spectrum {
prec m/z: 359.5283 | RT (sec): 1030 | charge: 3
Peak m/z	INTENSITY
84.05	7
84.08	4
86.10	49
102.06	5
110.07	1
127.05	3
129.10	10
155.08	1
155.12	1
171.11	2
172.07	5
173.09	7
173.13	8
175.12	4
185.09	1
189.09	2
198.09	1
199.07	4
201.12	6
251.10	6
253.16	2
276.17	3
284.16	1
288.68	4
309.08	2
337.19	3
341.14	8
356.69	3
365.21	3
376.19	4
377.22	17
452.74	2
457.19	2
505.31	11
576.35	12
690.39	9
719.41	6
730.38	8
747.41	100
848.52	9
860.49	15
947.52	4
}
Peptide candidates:
1. ESIGNAKTTR, probability 0.99
Modifications: none
Calculated mass: 1075.5622 Da
Mass error: +0.8 ppm
Explained intensity: 80%
Cleavages seen: 9 of 9
Measured neutral mass: 1075.563 Da
Annotation: E-18 immonium (84.05), K-17 immonium (84.08), L/I immonium (86.10), a1 (102.06), int. IG (171.11), int. GN (172.07), int. SI-28 (173.13), y1 (175.12), a2 (189.09), b2-18 (199.07), int. SI (201.12), y4^2 (253.16), y2 (276.17), y5^2 (288.68), y6-17^2 (337.19), y7-18^2 (365.21), y3 (377.22), y4 (505.31), y5 (576.35), y6 (690.39), y7-17 (730.38), y7 (747.41), y8 (860.49), y9 (947.52)

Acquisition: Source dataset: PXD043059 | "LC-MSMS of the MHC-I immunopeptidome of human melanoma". Derived from Homo sapiens. The peptides went into the measurement without being digested by a protease. MS used: orbitrap.